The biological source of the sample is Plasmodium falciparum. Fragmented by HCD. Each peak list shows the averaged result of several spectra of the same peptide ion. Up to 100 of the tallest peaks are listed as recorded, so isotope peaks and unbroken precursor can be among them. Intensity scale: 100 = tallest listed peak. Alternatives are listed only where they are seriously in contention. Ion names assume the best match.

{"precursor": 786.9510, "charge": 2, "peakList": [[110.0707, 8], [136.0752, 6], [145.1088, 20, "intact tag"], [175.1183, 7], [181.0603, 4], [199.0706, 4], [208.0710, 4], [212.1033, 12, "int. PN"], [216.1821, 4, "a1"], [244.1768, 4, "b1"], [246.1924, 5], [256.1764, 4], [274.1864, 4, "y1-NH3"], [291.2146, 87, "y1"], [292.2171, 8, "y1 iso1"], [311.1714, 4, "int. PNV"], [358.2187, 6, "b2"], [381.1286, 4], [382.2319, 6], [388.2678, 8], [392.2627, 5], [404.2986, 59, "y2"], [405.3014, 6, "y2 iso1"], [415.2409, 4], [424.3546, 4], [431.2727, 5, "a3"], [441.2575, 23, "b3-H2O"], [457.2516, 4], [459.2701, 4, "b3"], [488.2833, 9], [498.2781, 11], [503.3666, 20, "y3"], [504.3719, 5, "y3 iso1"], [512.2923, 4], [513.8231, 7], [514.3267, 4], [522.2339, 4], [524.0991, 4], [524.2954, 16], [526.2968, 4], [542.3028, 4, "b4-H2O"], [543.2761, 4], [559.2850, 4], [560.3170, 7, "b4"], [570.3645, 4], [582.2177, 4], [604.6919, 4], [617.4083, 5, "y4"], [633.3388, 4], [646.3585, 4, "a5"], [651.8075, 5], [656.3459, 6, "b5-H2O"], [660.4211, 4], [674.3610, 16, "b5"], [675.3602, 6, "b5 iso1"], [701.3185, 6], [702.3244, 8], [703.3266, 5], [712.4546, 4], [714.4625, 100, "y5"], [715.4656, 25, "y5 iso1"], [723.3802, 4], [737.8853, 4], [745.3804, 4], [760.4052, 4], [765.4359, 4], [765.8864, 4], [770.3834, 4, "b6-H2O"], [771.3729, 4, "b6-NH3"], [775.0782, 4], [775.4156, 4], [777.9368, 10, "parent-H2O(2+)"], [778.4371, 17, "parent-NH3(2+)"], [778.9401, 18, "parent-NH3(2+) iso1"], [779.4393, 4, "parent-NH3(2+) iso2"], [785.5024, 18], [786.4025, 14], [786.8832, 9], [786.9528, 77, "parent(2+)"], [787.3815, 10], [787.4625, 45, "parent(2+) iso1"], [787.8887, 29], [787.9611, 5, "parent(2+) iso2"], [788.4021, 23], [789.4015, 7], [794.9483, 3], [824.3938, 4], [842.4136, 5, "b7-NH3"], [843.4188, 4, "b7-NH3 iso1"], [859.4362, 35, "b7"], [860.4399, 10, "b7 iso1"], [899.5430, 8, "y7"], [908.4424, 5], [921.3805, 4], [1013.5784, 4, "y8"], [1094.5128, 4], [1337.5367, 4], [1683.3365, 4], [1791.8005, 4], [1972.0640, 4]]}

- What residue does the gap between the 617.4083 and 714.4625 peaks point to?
  Gap of 97.0542 observed, consistent with residue mass 97.0528 for proline (P).

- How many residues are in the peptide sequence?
  Residues: 12.

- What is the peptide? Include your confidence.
  (itraq4)-VNTTNNAPNVIK(itraq4)
P(correct): 0.99
Next best: none in contention

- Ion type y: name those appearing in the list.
  y1, y2, y3, y4, y5, y7 and y8.